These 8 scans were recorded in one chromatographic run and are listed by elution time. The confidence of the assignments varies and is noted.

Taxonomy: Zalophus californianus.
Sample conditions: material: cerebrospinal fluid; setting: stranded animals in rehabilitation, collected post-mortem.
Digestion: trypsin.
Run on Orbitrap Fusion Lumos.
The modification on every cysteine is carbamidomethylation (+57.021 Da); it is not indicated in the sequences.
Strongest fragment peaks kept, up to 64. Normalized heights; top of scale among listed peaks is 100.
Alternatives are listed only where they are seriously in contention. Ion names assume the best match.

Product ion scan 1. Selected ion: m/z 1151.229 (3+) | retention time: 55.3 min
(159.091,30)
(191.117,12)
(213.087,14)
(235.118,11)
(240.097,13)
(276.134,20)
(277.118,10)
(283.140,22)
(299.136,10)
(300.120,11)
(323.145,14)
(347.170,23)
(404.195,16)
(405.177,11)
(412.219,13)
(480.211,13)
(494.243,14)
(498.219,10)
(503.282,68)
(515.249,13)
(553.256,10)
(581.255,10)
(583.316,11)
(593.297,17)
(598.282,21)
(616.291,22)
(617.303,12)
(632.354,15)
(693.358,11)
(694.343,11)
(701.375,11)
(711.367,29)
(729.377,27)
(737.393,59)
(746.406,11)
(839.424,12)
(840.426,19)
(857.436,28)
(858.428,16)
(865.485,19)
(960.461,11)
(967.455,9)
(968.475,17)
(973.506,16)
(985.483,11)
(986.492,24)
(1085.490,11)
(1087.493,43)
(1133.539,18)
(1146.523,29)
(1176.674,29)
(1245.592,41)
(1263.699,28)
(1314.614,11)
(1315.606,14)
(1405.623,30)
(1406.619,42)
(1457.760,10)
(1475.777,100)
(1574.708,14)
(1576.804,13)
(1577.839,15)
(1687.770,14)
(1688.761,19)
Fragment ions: 503.28 y(5), 737.39 y(7) +PH, 865.49 y(8) +K, 1176.67 y(11) +PTI, 1263.70 y(12) +S, 632.35 y(12)^2+, 1475.78 y(14) +PD, 1576.80 y(15) +T, 347.17 b(3) +AFQ, 494.24 b(4) +F, 593.30 b(5) +V, 960.46 b(8) +ETH, 1146.52 b(10) +GE, 1245.59 b(11) +V, 1405.62 b(12) +C, 1687.77 b(15) +PAN, 1457.76 y(14)-18, 729.38 y(14)-18^2+, 1085.49 b(19)-17^2+, 191.12 a(2), 213.09 int. PD, 235.12 int. PH, 276.13 int. FQ, 283.14 int. PAN, 300.12 int. PDS, 498.22 int. PDSPT, 159.09 imm. W, 1406.62 b(12) iso1, 1688.76 b(15) iso1
Sequence: AFQFVETHGEVCPANWTPDSPTIKPHPTASK as its M+2 isotope
Chance of being right: 75%
Lower-ranked matches: AFQFVETHGEVCPAN(deam)WTPDSPTIKPHPTASK as its M+1 isotope (prob. 20%)
Either deamidation, or the instrument picked a heavier isotope.
From protein: Thioredoxin-dependent peroxide reductase, mitochondrial (PRDX3, A0A6J2DF45); Measured neutral mass: 3450.665 Da (M+2 peak)

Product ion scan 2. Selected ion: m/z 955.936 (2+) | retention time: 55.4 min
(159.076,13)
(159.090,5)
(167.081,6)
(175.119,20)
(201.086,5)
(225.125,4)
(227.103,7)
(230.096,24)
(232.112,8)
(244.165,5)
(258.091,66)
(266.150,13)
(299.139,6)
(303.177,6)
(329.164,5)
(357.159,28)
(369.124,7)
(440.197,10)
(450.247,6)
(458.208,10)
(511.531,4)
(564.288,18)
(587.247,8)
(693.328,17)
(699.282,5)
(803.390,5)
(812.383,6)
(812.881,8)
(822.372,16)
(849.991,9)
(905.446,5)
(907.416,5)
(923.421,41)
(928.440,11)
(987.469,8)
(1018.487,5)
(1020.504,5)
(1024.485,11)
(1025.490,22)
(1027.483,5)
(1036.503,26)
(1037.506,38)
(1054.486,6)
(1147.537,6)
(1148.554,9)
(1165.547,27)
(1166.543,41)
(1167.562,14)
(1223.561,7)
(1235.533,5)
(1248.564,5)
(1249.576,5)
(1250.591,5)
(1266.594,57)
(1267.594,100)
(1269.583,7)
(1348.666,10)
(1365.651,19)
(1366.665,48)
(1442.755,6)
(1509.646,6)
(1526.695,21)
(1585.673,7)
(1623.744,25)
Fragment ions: 175.12 y(1) +R, 303.18 y(2) +Q, 450.25 y(3) +F, 564.29 y(4) +N, 693.33 y(5) +E, 822.37 y(6) +E, 923.42 y(7) +T, 1036.50 y(8) +L, 1165.55 y(9) +E, 1266.59 y(10) +T, 1365.65 y(11) +V, 159.08 b(2) +TG, 1018.49 y(8)-18, 1147.54 y(9)-18, 1249.58 y(10)-17, 357.16 int. PCV, 458.21 int. PCVT, 587.25 int. PCVTE, 1037.51 y(8) iso1, 1166.54 y(9) iso1, 1267.59 y(10) iso1, 1366.67 y(11) iso1
Sequence: TGEPCVTELTEENFQR as its M+1 isotope
Chance of being right: 99%
Lower-ranked matches: n/a
Chemical formula: C79H124N22O31S; Bond coverage: 12 of 15; From protein: ELKS/Rab6-interacting/CAST family member 1 isoform X1 (ERC1, A0A6J2CXE4); Measured neutral mass: 1909.857 Da (M+1 peak); Residues the ladder does not order: T1-G2, E3-C5

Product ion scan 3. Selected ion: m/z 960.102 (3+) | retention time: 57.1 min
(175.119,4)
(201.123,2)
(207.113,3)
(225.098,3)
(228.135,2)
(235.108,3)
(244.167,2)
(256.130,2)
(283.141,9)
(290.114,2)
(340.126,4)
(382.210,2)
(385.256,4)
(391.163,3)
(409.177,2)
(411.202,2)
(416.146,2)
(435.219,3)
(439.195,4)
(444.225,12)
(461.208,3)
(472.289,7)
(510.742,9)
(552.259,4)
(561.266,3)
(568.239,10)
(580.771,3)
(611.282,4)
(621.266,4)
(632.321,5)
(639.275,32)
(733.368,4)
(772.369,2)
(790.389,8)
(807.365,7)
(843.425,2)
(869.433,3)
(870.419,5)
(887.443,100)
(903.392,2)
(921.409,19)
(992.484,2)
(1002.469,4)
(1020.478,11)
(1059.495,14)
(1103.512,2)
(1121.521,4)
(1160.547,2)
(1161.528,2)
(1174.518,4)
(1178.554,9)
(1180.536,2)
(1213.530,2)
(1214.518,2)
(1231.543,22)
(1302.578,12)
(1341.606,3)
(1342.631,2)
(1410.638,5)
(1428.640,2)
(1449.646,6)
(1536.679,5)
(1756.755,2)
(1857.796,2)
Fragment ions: 175.12 y(1) +R, 385.26 y(3) +PL, 472.29 y(4) +S, 632.32 y(5) +C, 733.37 y(6) +T, 790.39 y(7) +G, 887.44 y(8) +P, 444.23 y(8)^2+, 1002.47 y(9) +D, 1059.50 y(10) +G, 1174.52 y(11) +D, 1231.54 y(12) +G, 1302.58 y(13) +A, 1449.65 y(14) +F, 1536.68 y(15) +S, 1756.76 y(17) +GY, 1857.80 y(18) +T, 225.10 b(2) +HS, 340.13 b(3) +D, 439.20 b(4) +V, 568.24 b(5) +E, 639.28 b(6) +A, 807.37 b(8) +PA, 921.41 b(9) +N, 461.21 b(9)^2+, 1020.48 b(10) +V, 510.74 b(10)^2+, 1121.52 b(11) +T, 561.27 b(11)^2+, 1178.55 b(12) +G, 1341.61 b(13) +Y, 1428.64 b(14) +S, 228.14 y(4)-17^2+, 869.43 y(8)-18, 870.42 y(8)-17, 435.22 y(8)-18^2+, 1213.53 y(12)-18, 1214.52 y(12)-17, 621.27 b(6)-18, 903.39 b(9)-18, 1103.51 b(11)-18, 552.26 b(11)-18^2+, 1161.53 b(12)-17, 580.77 b(12)-18^2+, 1410.64 b(14)-18, 411.20 a(4), 611.28 a(6), 992.48 a(10), 201.12 int. VT, 207.11 int. SF-28, 235.11 int. SF, 256.13 int. PGT, 283.14 int. PAN, 382.21 int. PANV, 391.16 int. FAGD
Sequence: HSDVEAPANVTGYSFAGDGDPGTCSPLR as its M+1 isotope
Chance of being right: 99%
Lower-ranked matches: n/a
Chemical formula: C121H181N35O45S; Bond coverage: 24 of 27; From protein: Alpha-adducin (ADD1, A0A6J2DE88); Measured neutral mass: 2877.284 Da (M+1 peak); Residues the ladder does not order: H1-S2, P7-A8, P26-L27

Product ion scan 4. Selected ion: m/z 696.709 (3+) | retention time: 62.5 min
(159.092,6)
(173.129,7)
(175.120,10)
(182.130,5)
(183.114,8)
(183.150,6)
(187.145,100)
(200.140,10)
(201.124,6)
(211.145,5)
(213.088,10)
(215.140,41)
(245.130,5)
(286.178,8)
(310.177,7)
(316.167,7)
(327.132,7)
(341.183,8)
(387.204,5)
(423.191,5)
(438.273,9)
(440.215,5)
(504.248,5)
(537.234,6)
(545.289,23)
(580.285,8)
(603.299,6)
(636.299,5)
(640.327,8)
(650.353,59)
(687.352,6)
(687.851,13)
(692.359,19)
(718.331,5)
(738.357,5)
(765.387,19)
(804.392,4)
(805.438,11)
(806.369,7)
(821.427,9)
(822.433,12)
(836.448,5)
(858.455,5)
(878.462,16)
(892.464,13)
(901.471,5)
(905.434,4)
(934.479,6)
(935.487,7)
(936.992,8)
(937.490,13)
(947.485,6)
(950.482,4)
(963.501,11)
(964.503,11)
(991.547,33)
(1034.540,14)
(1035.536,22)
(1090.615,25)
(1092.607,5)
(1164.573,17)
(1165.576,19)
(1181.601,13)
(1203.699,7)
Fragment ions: 310.18 y(2) +YK, 438.27 y(3) +K, 650.35 y(5) +PD, 765.39 y(6) +D, 878.46 y(7) +L, 991.55 y(8) +L, 1090.62 y(9) +V, 1203.70 y(10) +L, 822.43 y(15)^2+, 901.47 y(17)^2+ +SA, 936.99 y(18)^2+ +A, 215.14 b(2) +TL, 286.18 b(3) +A, 892.46 y(17)-18^2+, 187.15 a(2), 213.09 int. PD, 327.13 int. PDN, 341.18 int. PDK, 440.22 int. PDNL, 504.25 int. PDKY, 937.49 y(18)^2+ iso1
Sequence: TLASAGGPDNLVLLDPDKYK as its M+1 isotope
Chance of being right: 99%
Lower-ranked matches: n/a
Chemical formula: C93H151N23O31; Bond coverage: 11 of 19; From protein: Alpha-adducin (ADD1, A0A6J2DE88); Measured neutral mass: 2087.105 Da (M+1 peak); Residues the ladder does not order: T1-L2, S4-A5, G6-N10, P16-D17, Y19-K20

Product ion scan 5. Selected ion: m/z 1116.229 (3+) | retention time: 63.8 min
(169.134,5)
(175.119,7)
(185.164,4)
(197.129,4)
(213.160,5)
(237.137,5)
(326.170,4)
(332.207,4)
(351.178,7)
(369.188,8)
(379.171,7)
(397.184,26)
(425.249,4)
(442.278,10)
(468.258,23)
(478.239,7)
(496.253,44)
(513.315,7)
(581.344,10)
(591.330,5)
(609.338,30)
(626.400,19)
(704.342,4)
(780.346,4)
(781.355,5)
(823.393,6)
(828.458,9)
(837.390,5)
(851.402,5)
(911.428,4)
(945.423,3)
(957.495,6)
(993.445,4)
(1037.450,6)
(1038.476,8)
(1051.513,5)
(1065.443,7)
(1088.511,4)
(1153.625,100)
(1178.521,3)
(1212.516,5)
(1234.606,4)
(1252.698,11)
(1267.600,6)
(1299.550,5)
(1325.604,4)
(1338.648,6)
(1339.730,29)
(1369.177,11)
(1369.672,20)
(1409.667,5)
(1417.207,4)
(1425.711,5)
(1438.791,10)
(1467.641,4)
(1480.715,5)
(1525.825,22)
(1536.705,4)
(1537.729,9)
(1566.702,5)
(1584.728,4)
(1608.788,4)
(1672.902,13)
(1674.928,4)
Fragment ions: 175.12 y(1) +R, 442.28 y(4) +PVA, 513.32 y(5) +A, 626.40 y(6) +I, 828.46 y(8) +SD, 957.50 y(9) +E, 1153.63 y(11) +PV, 1252.70 y(12) +V, 1339.73 y(13) +S, 1438.79 y(14) +V, 1525.83 y(15) +S, 1672.90 y(16) +F, 1369.18 y(26)^2+, 1425.71 y(27)^2+ +L, 397.18 b(4), 496.25 b(5) +V, 609.34 b(6) +L, 1234.61 b(12), 1536.71 b(15) +MNG, 837.39 b(16)^2+ +H, 425.25 y(4)-17, 1417.21 y(27)-17^2+, 379.17 b(4)-18, 478.24 b(5)-18, 591.33 b(6)-18, 1038.48 b(20)-18^2+, 1088.51 b(21)-17^2+, 369.19 a(4), 468.26 a(5), 581.34 a(6), 169.13 int. PV-28, 185.16 int. VL-28, 197.13 int. PV, 213.16 int. VL, 237.14 int. HV, 326.17 int. PVE, 1369.67 y(26)^2+ iso1
Sequence: TGTHVLPVEQGDMNGHFSVSVPVESDIAPVAR as its M+1 isotope
Chance of being right: 99%
Lower-ranked matches: n/a
Chemical formula: C145H229N41O48S; Bond coverage: 17 of 31; From protein: Alpha-2-macroglobulin (LOC113922167, A0A6J2D0A8); Measured neutral mass: 3345.665 Da (M+1 peak); Residues the ladder does not order: T1-H4, P7-D12, M13-G15, P22-V23, S25-D26, P29-A31

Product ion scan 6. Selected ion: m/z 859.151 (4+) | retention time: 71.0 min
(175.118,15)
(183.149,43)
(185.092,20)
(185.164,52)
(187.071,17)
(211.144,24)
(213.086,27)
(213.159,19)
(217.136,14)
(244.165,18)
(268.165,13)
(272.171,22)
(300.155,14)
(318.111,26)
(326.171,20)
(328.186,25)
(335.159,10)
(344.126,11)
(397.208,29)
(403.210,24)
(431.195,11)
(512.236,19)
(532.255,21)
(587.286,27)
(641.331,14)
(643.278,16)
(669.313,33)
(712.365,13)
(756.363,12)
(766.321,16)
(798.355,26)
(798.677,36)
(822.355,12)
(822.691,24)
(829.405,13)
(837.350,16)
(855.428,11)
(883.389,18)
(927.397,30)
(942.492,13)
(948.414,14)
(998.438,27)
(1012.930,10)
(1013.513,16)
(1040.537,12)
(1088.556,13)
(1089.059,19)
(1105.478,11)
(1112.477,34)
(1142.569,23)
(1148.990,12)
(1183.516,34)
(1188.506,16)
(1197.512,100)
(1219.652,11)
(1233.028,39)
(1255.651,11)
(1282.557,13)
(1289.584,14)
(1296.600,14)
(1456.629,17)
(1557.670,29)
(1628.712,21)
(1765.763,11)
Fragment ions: 175.12 y(1) +R, 272.17 y(2) +P, 403.21 y(3) +M, 532.26 y(4) +E, 669.31 y(5) +H, 335.16 y(5)^2+, 798.36 y(6) +E, 927.40 y(7) +E, 998.44 y(8) +A, 1112.48 y(9) +N, 1183.52 y(10) +A, 1296.60 y(11) +L, 1456.63 y(12) +C, 1557.67 y(13) +T, 1628.71 y(14) +A, 1765.76 y(15) +H, 883.39 y(15)^2+, 1105.48 y(18)^2+ +WEE, 1148.99 y(19)^2+ +S, 766.32 y(19)^3+, 1197.51 y(20)^2+ +P, 798.68 y(20)^3+, 1233.03 y(21)^2+ +A, 822.36 y(21)^3+, 1289.58 y(22)^2+ +L, 213.16 b(2) +LV, 328.19 b(3) +D, 855.43 b(8), 1188.51 y(20)-18^2+, 185.16 a(2), 183.15 int. PL-28, 185.09 int. PS, 187.07 int. GE, 211.14 int. PL, 213.09 int. DP, 268.17 int. PLG, 300.16 int. LGE, 318.11 int. GEM, 326.17 int. DPL, 397.21 int. PLGE, 431.20 int. LGEM, 641.33 int. PLGEML, 822.69 y(21)^3+ iso1
Sequence: LVDPLGEMLAPSWEEHATCLANAEEHEMPR as its M+1 isotope
Chance of being right: 99%
Lower-ranked matches: n/a
Chemical formula: C147H226N40O49S3; Bond coverage: 22 of 29; From protein: Phosphoacetylglucosamine mutase (PGM3, A0A6J2DR75); Measured neutral mass: 3432.575 Da (M+1 peak); Residues the ladder does not order: L1-V2, P4-M8, W13-E15

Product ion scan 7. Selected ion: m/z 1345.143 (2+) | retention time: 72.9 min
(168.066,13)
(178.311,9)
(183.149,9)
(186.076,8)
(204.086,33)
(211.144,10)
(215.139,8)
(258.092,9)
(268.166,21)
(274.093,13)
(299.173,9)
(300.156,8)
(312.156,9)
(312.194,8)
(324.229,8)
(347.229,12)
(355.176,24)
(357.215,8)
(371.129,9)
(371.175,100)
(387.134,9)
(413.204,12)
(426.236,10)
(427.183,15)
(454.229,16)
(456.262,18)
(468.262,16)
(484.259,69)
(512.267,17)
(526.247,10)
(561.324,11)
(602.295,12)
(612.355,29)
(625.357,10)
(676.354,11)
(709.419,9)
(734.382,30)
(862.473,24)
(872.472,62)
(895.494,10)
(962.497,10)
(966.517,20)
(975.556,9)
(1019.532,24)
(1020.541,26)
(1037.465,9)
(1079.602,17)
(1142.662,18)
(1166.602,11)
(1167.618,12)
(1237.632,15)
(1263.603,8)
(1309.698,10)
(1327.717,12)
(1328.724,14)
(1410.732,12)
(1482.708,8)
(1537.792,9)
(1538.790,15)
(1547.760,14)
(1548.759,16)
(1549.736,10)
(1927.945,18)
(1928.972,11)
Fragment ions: 347.23 y(3) +SIK, 561.32 y(5) +DV, 676.35 y(6) +D, 872.47 y(8) +PV, 1019.53 y(9) +F, 1166.60 y(10) +F, 1237.63 y(11) +A, 1537.79 y(15), 357.22 b(4), 602.30 b(6) +NM, 268.17 b(3)-18, 454.23 b(5)-17, 299.17 int. IAN, 312.16 int. PVD, 387.13 int. CPE, 427.18 int. PVDD, 526.25 int. PVDDV, 1020.54 y(9) iso1, 1538.79 y(15) iso1
Sequence: ATIANMCPEYGATAAFFPVDDVSIK as its M+1 isotope
Chance of being right: 90%
Lower-ranked matches: n/a
Chemical formula: C120H182N28O38S2; Bond coverage: 10 of 24; From protein: Cytoplasmic aconitate hydratase (ACO1, A0A6J2EX75); Measured neutral mass: 2688.271 Da (M+1 peak); Residues the ladder does not order: A1-A4, N5-M6, C7-Y10, G11-A14, P18-V19, D21-V22, S23-K25

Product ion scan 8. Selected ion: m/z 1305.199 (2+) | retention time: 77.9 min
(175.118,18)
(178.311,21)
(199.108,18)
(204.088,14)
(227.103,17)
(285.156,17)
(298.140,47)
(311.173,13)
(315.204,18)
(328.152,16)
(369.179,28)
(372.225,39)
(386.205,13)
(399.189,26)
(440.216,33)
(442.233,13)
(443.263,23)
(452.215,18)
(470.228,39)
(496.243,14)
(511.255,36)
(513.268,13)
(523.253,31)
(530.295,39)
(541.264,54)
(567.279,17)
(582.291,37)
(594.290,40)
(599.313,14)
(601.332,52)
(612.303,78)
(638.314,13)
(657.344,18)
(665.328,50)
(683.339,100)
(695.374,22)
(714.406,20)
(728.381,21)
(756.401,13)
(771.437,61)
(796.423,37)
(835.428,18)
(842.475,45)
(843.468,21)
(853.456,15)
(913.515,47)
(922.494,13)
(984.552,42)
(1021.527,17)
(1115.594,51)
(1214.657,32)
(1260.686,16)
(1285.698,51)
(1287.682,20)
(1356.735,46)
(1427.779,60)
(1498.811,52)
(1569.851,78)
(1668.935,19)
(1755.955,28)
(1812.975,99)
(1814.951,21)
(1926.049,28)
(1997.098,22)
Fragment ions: 315.20 y(3) +PAK, 372.23 y(4) +G, 443.26 y(5) +A, 530.30 y(6) +S, 601.33 y(7) +A, 771.44 y(9) +GI, 842.48 y(10) +A, 913.52 y(11) +A, 984.55 y(12) +A, 1115.59 y(13) +M, 1214.66 y(14) +V, 1285.70 y(15) +A, 1356.74 y(16) +A, 1427.78 y(17) +A, 1498.81 y(18) +A, 1569.85 y(19) +A, 1755.96 y(21) +SV, 1812.98 y(22) +G, 1926.05 y(23) +I, 1997.10 y(24) +A, 199.11 b(2) +TP, 328.15 b(3) +E, 399.19 b(4) +A, 470.23 b(5) +A, 541.26 b(6) +A, 612.30 b(7) +A, 683.34 b(8) +A, 796.42 b(9) +I, 513.27 y(6)-17, 452.22 b(5)-18, 523.25 b(6)-18, 594.29 b(7)-18, 665.33 b(8)-18, 835.43 b(10)-18, 1021.53 b(12)-18, 442.23 a(5), 227.10 int. PE, 285.16 int. AAAA, 298.14 int. PEA, 369.18 int. PEAA, 440.22 int. PEAAA, 511.26 int. PEAAAA
Sequence: TPEAAAAAIGSVAAAAAVMAAAGIASAGPAK as its M+1 isotope
Chance of being right: 99%
Lower-ranked matches: n/a
Chemical formula: C112H190N32O37S; Bond coverage: 25 of 30; From protein: Microtubule-associated protein 1B isoform X1 (MAP1B, A0A6J2E0P3); Measured neutral mass: 2608.383 Da (M+1 peak); Residues the ladder does not order: T1-P2, S11-V12, G23-I24, P29-K31